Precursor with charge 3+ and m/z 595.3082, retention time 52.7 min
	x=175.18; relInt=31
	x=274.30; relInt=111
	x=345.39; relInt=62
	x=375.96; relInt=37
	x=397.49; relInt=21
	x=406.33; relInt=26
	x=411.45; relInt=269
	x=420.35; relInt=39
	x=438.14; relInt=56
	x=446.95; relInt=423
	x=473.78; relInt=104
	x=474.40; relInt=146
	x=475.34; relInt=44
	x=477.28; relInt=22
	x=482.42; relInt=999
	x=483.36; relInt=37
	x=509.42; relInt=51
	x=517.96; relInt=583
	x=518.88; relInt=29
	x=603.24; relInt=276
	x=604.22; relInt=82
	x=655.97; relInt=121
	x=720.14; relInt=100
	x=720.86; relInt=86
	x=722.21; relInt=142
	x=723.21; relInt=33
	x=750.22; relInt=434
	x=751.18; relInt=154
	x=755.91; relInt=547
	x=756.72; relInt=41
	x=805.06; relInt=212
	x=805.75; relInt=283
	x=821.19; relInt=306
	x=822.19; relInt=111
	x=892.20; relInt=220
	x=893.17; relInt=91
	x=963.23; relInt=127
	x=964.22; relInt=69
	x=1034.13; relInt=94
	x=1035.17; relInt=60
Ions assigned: 603.24 y(5); 750.22 y(6); 446.95 y(8)^2; 722.21 b(4); 1034.13 b(8); 517.96 b(8)^2; 655.97 b(10)^2; 720.14 b(11)^2; 755.91 b(12)^2; 805.75 b(13)^2; 482.42 y(9)^2 or b(7)^2; 821.19 y(7) or b(5); 892.20 y(8) or b(6); 963.23 y(9) or b(7); 604.22 y(5) iso1; 723.21 b(4) iso1; 751.18 y(6) iso1; 1035.17 b(8) iso1
Proposed peptides:
  (+304.21)-DSTNVAAAFEEAVR (confidence 99%)
Mass error: -1.5 ppm; Intensity explained: 75%; Bonds covered: 8 of 13; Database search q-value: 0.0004; Protein: Ras-related protein Rab-9A (Rab9a, Q99P75); Residues: 157-170; Precursor neutral mass: 1782.903 Da

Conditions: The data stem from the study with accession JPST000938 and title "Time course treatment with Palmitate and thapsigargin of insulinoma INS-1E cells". The sample under study is from Rattus rattus. Experimental condition: material: INS-1E insulinoma cells; strain: INS-1E. Protease used: trypsin. The instrument was LTQ Orbitrap Velos, and the fragmentation method was CID. Fragment tolerance: 0.5 m/z.